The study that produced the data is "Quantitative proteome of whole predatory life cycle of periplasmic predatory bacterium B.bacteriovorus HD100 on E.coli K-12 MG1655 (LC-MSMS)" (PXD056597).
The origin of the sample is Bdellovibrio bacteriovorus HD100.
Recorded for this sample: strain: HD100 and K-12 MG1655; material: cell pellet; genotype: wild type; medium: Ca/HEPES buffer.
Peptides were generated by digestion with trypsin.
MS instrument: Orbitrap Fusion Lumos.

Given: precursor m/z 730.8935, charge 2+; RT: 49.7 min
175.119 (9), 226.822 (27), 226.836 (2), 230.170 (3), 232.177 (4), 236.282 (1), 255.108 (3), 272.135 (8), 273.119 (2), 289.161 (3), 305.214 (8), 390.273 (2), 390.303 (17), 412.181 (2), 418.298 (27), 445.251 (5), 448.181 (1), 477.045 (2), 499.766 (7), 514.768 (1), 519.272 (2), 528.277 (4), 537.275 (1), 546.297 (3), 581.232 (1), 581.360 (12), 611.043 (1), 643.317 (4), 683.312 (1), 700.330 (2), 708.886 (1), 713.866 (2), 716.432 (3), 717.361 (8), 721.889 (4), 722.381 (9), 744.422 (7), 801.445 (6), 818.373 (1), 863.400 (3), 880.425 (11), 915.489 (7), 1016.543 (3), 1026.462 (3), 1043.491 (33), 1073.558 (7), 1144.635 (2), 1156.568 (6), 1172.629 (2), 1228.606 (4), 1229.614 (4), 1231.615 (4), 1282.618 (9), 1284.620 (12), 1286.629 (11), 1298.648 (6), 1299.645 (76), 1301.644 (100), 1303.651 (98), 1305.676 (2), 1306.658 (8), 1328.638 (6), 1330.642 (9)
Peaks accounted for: 175.12 (y1 +R), 289.16 (y2 +N), 445.25 (y4 +GV), 546.30 (y5 +T), 717.36 (y7 +GN), 880.43 (y8 +Y), 1043.49 (y9 +Y), 418.30 (b1 +[+304.2071]-I), 581.36 (b2 +Y), 744.42 (b3 +Y), 801.45 (b4 +G), 915.49 (b5 +N), 1016.54 (b6 +T), 1073.56 (b7 +G), 1172.63 (b8 +V), 272.14 (y2-NH3), 643.32 (y6-NH3), 700.33 (y7-NH3), 863.40 (y8-NH3), 1026.46 (y9-NH3), 390.30 (a1), 716.43 (a3), 1144.64 (a8), 721.89 (p-H2O 2+), 722.38 (p-NH3 2+), 255.11 (int. GNT-H2O), 273.12 (int. GNT), 305.21 (intact tag)
Shortlist: {"[+304.2071]-IYYGNTGVNR": "99%"}
PTMs: a TMTpro tag on the N-terminus
Molecular formula: C59[13C]7H102N16[15N]2O19
Cleavages seen: 9 of 9
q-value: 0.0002
Source protein: Uncharacterized protein (Bd2683, Q6MJT5)
Precursor neutral mass: 1459.772 Da